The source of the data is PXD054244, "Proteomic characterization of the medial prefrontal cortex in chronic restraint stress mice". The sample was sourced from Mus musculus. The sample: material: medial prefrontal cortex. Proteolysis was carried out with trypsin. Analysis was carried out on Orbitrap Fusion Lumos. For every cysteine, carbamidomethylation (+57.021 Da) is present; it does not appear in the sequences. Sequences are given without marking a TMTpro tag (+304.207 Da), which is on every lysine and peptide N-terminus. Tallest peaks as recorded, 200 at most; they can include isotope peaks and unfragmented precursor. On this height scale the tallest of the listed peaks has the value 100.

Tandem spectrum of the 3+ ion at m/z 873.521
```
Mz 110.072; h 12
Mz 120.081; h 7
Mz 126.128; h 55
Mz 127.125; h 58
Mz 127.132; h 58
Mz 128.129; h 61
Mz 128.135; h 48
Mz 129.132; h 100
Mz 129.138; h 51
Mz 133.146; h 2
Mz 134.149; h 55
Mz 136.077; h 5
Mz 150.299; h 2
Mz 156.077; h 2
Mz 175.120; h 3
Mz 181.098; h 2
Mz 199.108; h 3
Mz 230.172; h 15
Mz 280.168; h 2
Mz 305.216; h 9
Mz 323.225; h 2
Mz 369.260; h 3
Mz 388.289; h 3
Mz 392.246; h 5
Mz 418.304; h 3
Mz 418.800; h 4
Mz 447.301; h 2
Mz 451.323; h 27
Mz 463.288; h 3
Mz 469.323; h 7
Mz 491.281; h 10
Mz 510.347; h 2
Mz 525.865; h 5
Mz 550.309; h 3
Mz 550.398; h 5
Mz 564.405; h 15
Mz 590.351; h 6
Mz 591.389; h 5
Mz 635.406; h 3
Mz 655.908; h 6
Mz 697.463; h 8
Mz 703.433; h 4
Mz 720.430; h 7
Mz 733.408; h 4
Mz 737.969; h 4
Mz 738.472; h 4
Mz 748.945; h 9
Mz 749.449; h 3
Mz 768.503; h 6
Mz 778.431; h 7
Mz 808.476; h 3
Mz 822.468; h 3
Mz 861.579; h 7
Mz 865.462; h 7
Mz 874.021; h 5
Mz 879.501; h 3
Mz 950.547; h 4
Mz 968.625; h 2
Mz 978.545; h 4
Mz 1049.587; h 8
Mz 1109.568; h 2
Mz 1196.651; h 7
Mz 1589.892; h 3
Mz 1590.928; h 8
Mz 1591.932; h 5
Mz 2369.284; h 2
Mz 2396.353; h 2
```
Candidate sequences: {"KVTLMEEGFNPTVIK": "99%"}
Modified residues: only the fixed ones
Chemical formula: C101[13C]21H203N21[15N]6O32S
Calculated monoisotopic mass: 2617.5335 Da
Share of listed intensity explained: 77%
Protein match: Long-chain fatty acid transport protein 2 (Slc27a2, O35488)
Protein positions: 575-589
Precursor neutral mass: 2617.541 Da
Fragment assignments:
m/z 451.323: y1
m/z 564.405: y2
m/z 861.579: y5
m/z 590.351: y8 2+
m/z 369.260: b1 2+
m/z 418.800: b2 2+
m/z 469.323: b3 2+
m/z 525.865: b4 2+
m/z 591.389: b5 2+
m/z 655.908: b6 2+
m/z 720.430: b7 2+
m/z 748.945: b8 2+
m/z 822.468: b9 2+
m/z 879.501: b10 2+
m/z 978.545: b12 2+
m/z 120.081: Imm-F
m/z 305.216: cleaved tag
m/z 126.128: reporter
m/z 127.125: reporter
m/z 127.132: reporter
m/z 128.129: reporter
m/z 128.135: reporter
m/z 129.132: reporter
m/z 129.138: reporter
m/z 133.146: reporter
m/z 134.149: reporter
m/z 749.449: b8 2+ isotope
Likely co-fragmented peptide: SASIDSLAFVK, charge 2, m/z 873.52; its peaks: b2 463.288, y3 697.463, y4 768.503, b5 778.431, b6 865.462, b8 1049.587, b9 1196.651